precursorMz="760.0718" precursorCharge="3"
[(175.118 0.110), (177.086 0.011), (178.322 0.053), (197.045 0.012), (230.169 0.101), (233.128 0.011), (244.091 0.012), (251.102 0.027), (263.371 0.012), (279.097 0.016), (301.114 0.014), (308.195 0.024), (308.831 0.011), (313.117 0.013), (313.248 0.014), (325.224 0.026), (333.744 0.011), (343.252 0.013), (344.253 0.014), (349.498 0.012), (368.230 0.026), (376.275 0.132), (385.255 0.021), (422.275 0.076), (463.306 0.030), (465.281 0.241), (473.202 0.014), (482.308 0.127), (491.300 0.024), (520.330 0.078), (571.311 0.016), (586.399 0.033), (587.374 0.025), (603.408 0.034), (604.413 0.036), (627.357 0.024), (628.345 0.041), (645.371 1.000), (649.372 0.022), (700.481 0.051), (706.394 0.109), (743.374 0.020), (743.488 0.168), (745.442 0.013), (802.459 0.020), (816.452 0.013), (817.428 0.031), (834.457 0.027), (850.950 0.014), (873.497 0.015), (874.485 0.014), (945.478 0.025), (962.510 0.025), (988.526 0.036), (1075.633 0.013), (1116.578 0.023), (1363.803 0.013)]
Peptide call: TQK[+229.1629]TGGADQSLQQGEGSK[+229.1629]
Est. probability: 99%
Modified residues: a TMT 6/10/11-plex tag on K3 and a TMT 6/10/11-plex tag on K18; Chemical formula: C88[13C]8H162N26[15N]2O35; Explained intensity: 23%; Bonds covered: 13 of 17; Protein match: Signal recognition particle 19 kDa protein (SRP19, P09132); Protein positions: 119-136; Organism: Homo sapiens; Measured neutral mass: 2277.194 Da
Peak labels:
[(175.118 0.110) ?, (177.086 0.011) ?, (178.322 0.053) ?, (197.045 0.012) ?, (230.169 0.101) whole tag, (233.128 0.011) ?, (244.091 0.012) ?, (251.102 0.027) ?, (263.371 0.012) ?, (279.097 0.016) ?, (301.114 0.014) ?, (308.195 0.024) ?, (308.831 0.011) ?, (313.117 0.013) ?, (313.248 0.014) ?, (325.224 0.026) ?, (333.744 0.011) ?, (343.252 0.013) ?, (344.253 0.014) ?, (349.498 0.012) ?, (368.230 0.026) ?, (376.275 0.132) y1, (385.255 0.021) ?, (422.275 0.076) ?, (463.306 0.030) y2, (465.281 0.241) ?, (473.202 0.014) ?, (482.308 0.127) ?, (491.300 0.024) ?, (520.330 0.078) y3, (571.311 0.016) ?, (586.399 0.033) ?, (587.374 0.025) b3, (603.408 0.034) ?, (604.413 0.036) ?, (627.357 0.024) ?, (628.345 0.041) ?, (645.371 1.000) ?, (649.372 0.022) y4, (700.481 0.051) ?, (706.394 0.109) y5, (743.374 0.020) ?, (743.488 0.168) ?, (745.442 0.013) b5, (802.459 0.020) b6, (816.452 0.013) y6-18, (817.428 0.031) y6-17, (834.457 0.027) y6, (850.950 0.014) ?, (873.497 0.015) b7, (874.485 0.014) ?, (945.478 0.025) y7-17, (962.510 0.025) y7, (988.526 0.036) b8, (1075.633 0.013) ?, (1116.578 0.023) b9, (1363.803 0.013) ?]

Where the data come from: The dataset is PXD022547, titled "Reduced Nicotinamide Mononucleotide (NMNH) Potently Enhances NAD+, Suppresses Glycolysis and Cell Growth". The sample comes from Homo sapiens. Sample conditions: material: cultured cells. Proteins were proteolysed with trypsin. Data were collected with HCD fragmentation on Orbitrap Fusion Lumos.